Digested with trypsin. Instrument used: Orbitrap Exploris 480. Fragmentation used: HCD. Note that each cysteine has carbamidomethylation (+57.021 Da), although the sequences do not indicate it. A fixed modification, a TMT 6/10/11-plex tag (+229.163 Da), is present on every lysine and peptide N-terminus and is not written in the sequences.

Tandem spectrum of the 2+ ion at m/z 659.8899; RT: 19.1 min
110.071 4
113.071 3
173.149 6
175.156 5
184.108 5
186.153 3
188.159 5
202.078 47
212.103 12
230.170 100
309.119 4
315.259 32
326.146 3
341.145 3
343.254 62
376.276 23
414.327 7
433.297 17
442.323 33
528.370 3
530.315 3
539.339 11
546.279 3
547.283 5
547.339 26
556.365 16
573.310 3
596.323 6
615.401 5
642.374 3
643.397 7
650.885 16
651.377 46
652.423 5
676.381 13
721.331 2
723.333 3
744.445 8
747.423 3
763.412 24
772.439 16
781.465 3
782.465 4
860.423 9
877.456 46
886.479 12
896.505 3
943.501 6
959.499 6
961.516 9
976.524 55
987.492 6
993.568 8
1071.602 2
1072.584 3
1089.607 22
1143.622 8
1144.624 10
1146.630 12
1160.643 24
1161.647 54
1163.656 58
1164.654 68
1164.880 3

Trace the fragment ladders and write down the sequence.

Neutral precursor mass: 1317.765 Da, from m/z 659.8899 at charge 2+.

We read the y series from the C-terminus, starting from water plus a proton (19.018):
y1 376.276: +357.258 = K(+229.16)
y2 433.297: +57.021 = G
y3 547.339: +114.042 = N
y4 676.381: +129.042 = E
y5 763.412: +87.031 = S
y6 877.456: +114.044 = N
y7 976.524: +99.068 = V
Interval from the last y ion to the full peptide (MH+): 342.25 = L/I with the terminal +229.16

Beginning at a proton (1.007), read the b ions from the N-terminus:
b1 343.254: +342.247 = L/I with the terminal +229.16
b2 442.323: +99.069 = V
b3 556.365: +114.042 = N
b4 643.397: +87.032 = S
b5 772.439: +129.042 = E
b6 886.479: +114.040 = N
b7 943.501: +57.022 = G
Gap from the last b ion to MH+ - H2O: 357.26 = K(+229.16)

Calculated mass 1317.766 Da; matched peptide LVNSENGK. The steps do not tell L from I, so the letters chosen there are not shown by the ladders.

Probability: 99%
Ions assigned: {"376.276": "y1", "433.297": "y2", "547.339": "y3", "676.381": "y4", "763.412": "y5", "877.456": "y6", "976.524": "y7", "343.254": "b1", "442.323": "b2", "556.365": "b3", "643.397": "b4", "772.439": "b5", "886.479": "b6", "943.501": "b7", "530.315": "y3-NH3", "860.423": "y6-NH3", "959.499": "y7-NH3", "539.339": "b3-NH3", "315.259": "a1", "414.327": "a2", "528.370": "a3", "615.401": "a4", "744.445": "a5", "650.885": "parent-H2O 2+", "651.377": "parent-NH3 2+", "230.170": "whole tag"}